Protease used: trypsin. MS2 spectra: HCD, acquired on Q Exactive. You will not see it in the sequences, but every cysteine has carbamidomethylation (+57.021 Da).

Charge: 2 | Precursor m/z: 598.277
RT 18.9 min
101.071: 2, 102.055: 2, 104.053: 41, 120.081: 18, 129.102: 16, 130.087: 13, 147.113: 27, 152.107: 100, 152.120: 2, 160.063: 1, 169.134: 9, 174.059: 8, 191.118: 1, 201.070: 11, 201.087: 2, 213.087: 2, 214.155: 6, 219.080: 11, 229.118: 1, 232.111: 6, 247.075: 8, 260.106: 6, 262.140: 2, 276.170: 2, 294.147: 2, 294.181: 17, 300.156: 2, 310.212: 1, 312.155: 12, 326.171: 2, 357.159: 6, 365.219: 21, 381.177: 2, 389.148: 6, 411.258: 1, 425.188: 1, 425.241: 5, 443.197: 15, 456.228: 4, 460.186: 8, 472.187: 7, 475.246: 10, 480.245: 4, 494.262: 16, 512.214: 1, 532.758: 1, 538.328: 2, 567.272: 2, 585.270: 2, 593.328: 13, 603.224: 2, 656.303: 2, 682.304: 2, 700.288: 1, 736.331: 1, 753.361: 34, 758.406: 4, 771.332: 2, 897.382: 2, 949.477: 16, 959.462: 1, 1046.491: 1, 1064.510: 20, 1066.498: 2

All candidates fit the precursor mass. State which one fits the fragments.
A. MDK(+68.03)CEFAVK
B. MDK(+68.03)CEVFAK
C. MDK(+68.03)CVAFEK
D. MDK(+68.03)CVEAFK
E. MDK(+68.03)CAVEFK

D: MDK(+68.03)CVEAFK. A count of matched b and y ions gives 10 for A, 11 for B, 11 for C, 13 for D and 11 for E.

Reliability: firm
Annotated peaks: 104.053: imm(M); 753.361: y6; 147.113: y1; 365.219: y3; 1064.510: y8; 120.081: imm(F); 294.181: y2; 949.477: y7; 494.262: y4; 129.102: y1-H2O; 443.197: b3; 593.328: y5; 130.087: y1-NH3; 312.155: int(DK(+68.03)); 219.080: a2; 475.246: y7^2; 460.186: int(CVEA); 247.075: b2; 472.187: int(DK(+68.03)C); 389.148: int(CVE); 260.106: int(CV); 357.159: int(K(+68.03)C); 232.111: int(CV-CO); 456.228: int(K(+68.03)CV); 300.156: int(VEA); 585.270: int(K(+68.03)CVE); 102.055: imm(E); 276.170: y2-H2O; 201.087: int(EA); 603.224: b4; 425.188: b3-H2O; 1046.491: y8-H2O; 736.331: y6-NH3; 229.118: int(VE); 532.758: y8^2